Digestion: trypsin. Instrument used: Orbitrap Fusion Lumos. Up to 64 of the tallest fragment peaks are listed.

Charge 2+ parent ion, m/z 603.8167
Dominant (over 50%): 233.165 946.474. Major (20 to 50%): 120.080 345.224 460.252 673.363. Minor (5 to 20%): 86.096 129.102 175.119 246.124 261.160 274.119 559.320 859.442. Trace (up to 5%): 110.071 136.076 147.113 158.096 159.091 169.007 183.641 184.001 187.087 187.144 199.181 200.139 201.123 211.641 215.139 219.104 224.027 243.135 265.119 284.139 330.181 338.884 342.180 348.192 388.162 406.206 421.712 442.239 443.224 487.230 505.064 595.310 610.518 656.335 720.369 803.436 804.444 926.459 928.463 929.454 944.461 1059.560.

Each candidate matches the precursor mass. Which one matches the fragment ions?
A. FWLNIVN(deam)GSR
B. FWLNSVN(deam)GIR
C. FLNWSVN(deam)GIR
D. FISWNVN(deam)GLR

Option D, FISWNVN(deam)GLR. Matched b and y fragment ions: 2 for A, 5 for B, 7 for C and 10 for D.

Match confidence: 99%
Annotation: y8 946.474, a2 233.165, y3 345.224, imm F 120.080, y6 673.363, y4 460.252, y7 859.442, b2 261.160, imm L/I 86.096, y5 559.320, internal SW 274.119, internal SW-CO 246.124, y1 175.119, y8-H2O 928.463, b3 348.192, y9 1059.560, y8-NH3 929.454, imm W 159.091, y6-NH3 656.335, internal SWN 388.162, y7-NH3++ 421.712, y4-NH3 443.224, internal IS 201.123, b3-H2O 330.181, internal SWNV 487.230, y4-H2O 442.239